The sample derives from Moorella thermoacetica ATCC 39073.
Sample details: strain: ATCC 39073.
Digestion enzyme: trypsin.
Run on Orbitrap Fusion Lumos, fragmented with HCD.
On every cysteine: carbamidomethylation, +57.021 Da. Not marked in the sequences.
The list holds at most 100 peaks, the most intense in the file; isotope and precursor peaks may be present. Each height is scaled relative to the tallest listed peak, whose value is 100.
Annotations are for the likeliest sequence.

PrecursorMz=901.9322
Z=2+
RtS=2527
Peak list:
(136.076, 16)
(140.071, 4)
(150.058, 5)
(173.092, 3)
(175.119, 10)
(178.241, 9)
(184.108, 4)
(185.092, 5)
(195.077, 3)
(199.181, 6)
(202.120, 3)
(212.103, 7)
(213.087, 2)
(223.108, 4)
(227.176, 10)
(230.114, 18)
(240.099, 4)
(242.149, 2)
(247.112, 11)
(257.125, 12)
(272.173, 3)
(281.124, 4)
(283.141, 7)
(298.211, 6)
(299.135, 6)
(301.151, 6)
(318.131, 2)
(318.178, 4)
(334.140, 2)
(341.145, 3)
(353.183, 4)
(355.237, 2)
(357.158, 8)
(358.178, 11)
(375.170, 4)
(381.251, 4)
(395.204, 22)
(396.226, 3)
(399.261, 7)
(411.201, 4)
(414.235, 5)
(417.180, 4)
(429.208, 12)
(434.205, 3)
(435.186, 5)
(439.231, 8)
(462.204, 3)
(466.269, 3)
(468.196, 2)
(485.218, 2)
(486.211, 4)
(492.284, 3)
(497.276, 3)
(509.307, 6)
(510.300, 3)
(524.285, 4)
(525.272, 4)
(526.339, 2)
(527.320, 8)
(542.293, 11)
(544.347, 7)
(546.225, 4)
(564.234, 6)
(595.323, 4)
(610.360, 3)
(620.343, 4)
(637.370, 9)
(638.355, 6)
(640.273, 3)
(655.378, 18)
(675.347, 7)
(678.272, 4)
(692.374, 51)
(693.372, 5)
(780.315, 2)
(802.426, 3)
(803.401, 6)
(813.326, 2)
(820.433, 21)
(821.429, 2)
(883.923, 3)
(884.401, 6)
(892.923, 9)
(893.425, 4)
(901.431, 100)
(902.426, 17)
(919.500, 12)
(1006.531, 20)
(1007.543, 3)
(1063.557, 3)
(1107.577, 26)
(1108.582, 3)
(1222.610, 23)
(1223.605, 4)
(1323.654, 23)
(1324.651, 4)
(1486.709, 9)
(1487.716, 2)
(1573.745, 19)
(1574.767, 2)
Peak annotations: 175.12 [y_1 +R] | 439.23 [y_3 +TY] | 595.32 [y_5 +GV] | 692.37 [y_6 +P] | 820.43 [y_7 +Q] | 919.50 [y_8 +V] | 1006.53 [y_9 +S] | 1107.58 [y_10 +T] | 1222.61 [y_11 +D] | 1323.65 [y_12 +T] | 1486.71 [y_13 +Y] | 1573.75 [y_14 +S] | 230.11 [b_2 +QT] | 675.35 [y_6-NH3] | 802.43 [y_7-H2O] | 803.40 [y_7-NH3] | 212.10 [b_2-H2O] | 213.09 [b_2-NH3] | 299.14 [b_3-H2O] | 462.20 [b_4-H2O] | 564.23 [b_5-NH3] | 678.27 [b_6-H2O] | 202.12 [a_2] | 892.92 [parent-H2O 2+] | 283.14 [int. QPG] | 318.13 [int. TDT] | 136.08 [Y immonium] | 693.37 [y_6 isotope] | 821.43 [y_7 isotope] | 893.43 [parent-H2O 2+ isotope] | 1007.54 [y_9 isotope] | 1108.58 [y_10 isotope] | 1223.61 [y_11 isotope] | 1324.65 [y_12 isotope] | 1487.72 [y_13 isotope]
Plausible peptides:
* QTSYTDTSVQPGVTYR - 0.99
Modifications: none
Formula: C77H119N21O29
Monoisotopic mass: 1801.8483 Da
Precursor error: +0.9 ppm
Share of listed intensity explained: 44%
Cleavages seen: 12 of 15
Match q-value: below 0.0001
Measured neutral mass: 1801.850 Da
Residues whose order the peaks leave open: Q1-T2, G12-V13, T14-Y15